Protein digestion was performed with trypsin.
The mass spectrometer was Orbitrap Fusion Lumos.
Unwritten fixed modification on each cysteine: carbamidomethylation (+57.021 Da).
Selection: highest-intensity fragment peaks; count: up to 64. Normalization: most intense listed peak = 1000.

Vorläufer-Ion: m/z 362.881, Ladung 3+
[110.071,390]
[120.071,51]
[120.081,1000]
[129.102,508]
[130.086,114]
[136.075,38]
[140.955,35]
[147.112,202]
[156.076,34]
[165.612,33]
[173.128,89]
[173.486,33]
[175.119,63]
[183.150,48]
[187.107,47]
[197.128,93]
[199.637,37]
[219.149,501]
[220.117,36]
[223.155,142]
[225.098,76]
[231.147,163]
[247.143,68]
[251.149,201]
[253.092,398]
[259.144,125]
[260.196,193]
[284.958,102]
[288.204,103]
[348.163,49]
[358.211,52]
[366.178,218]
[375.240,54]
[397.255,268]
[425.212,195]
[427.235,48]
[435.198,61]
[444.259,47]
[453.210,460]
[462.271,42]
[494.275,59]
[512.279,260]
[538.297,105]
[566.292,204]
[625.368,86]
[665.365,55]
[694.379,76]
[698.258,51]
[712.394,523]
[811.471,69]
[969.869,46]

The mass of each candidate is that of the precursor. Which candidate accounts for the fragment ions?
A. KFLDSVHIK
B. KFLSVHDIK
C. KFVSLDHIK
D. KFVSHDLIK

Answer: C (KFVSLDHIK).

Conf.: confident
Fragment matches:
  110.071 imm. H
  120.081 imm. F
  129.102 y1-H2O
  130.086 y1-NH3
  147.112 y1
  187.107 int(VS)
  219.149 int(FV-CO)
  223.155 int(HI-CO)
  225.098 int(DH-CO)
  247.143 int(FV)
  251.149 int(HI)
  253.092 int(DH)
  259.144 b2-NH3
  260.196 y2
  358.211 b3-NH3
  366.178 int(LDH)
  375.240 b3
  397.255 y3
  444.259 b4-H2O
  453.210 int(SLDH)
  462.271 b4
  494.275 y4-H2O
  512.279 y4
  625.368 y5
  694.379 y6-H2O
  712.394 y6
  811.471 y7